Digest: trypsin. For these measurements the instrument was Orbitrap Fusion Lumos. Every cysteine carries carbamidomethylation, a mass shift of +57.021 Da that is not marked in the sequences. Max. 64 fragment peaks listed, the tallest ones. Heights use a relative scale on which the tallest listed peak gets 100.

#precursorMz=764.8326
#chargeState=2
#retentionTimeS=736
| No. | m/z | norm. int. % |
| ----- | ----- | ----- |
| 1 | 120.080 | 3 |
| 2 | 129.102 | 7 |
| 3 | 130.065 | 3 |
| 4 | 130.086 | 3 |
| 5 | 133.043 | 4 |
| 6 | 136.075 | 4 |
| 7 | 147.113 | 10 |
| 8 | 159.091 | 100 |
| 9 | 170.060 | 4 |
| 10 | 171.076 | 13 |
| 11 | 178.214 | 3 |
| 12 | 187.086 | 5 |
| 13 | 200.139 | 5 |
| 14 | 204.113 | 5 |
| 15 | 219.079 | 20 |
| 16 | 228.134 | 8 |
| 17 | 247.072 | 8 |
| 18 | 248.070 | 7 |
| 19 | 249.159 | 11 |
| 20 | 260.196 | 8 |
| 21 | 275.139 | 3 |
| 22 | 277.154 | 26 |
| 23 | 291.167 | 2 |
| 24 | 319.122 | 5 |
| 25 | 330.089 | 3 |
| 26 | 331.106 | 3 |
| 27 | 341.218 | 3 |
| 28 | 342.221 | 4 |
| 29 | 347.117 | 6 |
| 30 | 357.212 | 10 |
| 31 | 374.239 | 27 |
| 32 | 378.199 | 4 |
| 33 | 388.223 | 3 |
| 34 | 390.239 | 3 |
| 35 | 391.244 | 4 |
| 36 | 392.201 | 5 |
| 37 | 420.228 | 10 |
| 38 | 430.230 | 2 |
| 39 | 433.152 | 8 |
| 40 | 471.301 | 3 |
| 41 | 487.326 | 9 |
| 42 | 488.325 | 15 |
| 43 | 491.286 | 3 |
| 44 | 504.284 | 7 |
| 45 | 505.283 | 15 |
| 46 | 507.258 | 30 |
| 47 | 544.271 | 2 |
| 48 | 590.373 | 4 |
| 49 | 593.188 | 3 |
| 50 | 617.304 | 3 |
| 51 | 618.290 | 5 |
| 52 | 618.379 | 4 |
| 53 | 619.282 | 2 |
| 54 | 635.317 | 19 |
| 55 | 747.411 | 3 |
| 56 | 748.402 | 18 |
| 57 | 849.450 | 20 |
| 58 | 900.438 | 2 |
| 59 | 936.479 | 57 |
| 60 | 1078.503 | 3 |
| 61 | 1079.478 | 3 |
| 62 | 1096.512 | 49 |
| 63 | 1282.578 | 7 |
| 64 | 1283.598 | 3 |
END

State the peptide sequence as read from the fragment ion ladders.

Neutral mass 1527.651 Da (precursor m/z 764.8326, 2+).

Series: y; read from: C-terminus; start: water plus a proton (19.018):
y1 147.113: +128.095 = K
y2 260.196: +113.083 = L/I
y3 420.228: +160.032 = C(+57.02)
y4 507.258: +87.030 = S
y5 635.317: +128.059 = Q
y6 748.402: +113.085 = L/I
y7 849.450: +101.048 = T
y8 936.479: +87.029 = S
y9 1096.512: +160.033 = C(+57.02)
y10 1282.578: +186.066 = W
MH+ exceeds the last y ion by 246.08, corresponding to possibly D + M (order not shown)

Starting from a proton (1.007), the b series reads from the N-terminus:
b2 247.072: +246.065 = possibly D + M (order not shown)
b3 433.152: +186.080 = W
b4 593.188: +160.036 = C(+57.02)

These steps get as far as (246.065 Da)WCSTLQSCLK, leaving the gaps open. I and L are not distinguished.

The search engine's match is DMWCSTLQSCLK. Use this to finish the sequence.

The gap of 246.065 is DM, calculated 246.067.
The peptide's calculated mass is 1527.652 Da.

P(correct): 0.99
Fragment matches: y1-H2O 129.102 | y1-NH3 130.086 | Imm-C(cam) 133.043 | y1 147.113 | Imm-W 159.091 | a2 219.079 | b2 247.072 | internal-CS 248.070 | y2 260.196 | internal-WC-CO 319.122 | internal-WC 347.117 | y3 420.228 | internal-STLQ 430.230 | b3 433.152 | y4 507.258 | b4 593.188 | y5-H2O 617.304 | y5-NH3 618.290 | y5 635.317 | y6 748.402 | y7 849.450 | y8 936.479 | y9-H2O 1078.503 | y9-NH3 1079.478 | y9 1096.512 | y10 1282.578